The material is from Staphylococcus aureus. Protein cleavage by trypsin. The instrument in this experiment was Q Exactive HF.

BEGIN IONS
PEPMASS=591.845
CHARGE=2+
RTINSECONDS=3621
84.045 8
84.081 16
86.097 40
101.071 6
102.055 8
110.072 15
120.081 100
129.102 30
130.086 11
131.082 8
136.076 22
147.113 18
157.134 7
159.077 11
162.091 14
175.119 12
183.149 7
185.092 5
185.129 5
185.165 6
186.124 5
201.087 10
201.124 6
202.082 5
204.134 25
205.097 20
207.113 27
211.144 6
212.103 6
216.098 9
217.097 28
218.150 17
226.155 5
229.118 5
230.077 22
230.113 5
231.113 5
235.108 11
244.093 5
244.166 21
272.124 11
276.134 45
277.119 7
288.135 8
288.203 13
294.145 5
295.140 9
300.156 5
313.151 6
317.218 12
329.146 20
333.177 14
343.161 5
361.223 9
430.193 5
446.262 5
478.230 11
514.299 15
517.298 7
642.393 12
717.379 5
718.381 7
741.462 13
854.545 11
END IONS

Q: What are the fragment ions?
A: 175.119: y1, 288.203: y2, 514.299: y4, 642.393: y5, 741.462: y6, 854.545: y7, 230.077: b2, 329.146: b3, 202.082: a2, 84.045: E-H2O immonium, 84.081: K-NH3 immonium, 86.097: L/I immonium, 102.055: E immonium

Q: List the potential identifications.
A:
1. NDVLVKPEIR	very strong